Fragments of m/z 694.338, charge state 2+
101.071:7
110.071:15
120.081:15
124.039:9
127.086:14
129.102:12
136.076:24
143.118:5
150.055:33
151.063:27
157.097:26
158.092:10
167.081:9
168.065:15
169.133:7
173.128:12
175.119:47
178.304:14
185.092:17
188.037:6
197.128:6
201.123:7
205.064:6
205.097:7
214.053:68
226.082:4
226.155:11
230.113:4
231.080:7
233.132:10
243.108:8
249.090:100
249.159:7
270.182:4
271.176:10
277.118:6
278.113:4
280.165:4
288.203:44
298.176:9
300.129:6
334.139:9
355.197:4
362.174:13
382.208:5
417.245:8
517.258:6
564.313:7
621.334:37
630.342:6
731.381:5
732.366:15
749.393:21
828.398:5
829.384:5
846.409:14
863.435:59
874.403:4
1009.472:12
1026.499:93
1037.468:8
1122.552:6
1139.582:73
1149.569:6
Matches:
#1 TM(ox)IYNQGFEIR - high
Modified residues: oxidation on M2 | Calculated mass: 1386.6602 Da | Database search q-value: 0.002 | Protein's organism: Scylla paramamosain | Observed mass: 1386.661 Da | Order taken from the database: T1-M2
Peak annotations:
ion	m/z
b2	249.090
y8	1026.499
y9	1139.582
y7	863.435
y1	175.119
y2	288.203
y5	621.334
immonium Y	136.076
y6	749.393
b2-64	185.092
y6-17	732.366
immonium F	120.081
y7-17	846.409
b3	362.174
y8-17	1009.472
y1-17	158.092
y2-17	271.176
b3-64	298.176
GFE internal	334.139
NQ internal	243.108
y3	417.245
y4	564.313
immonium Q	101.071
b2-18	231.080
GF internal	205.097
FE internal	277.118
y9-17	1122.552
NQG internal	300.129
y6-18	731.381
YN internal	278.113

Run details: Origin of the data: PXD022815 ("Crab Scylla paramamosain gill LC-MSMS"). The sample analysed here came from Scylla paramamosain. Cleavage enzyme: trypsin. Spectra were acquired by HCD fragmentation; the instrument was Orbitrap Fusion Lumos.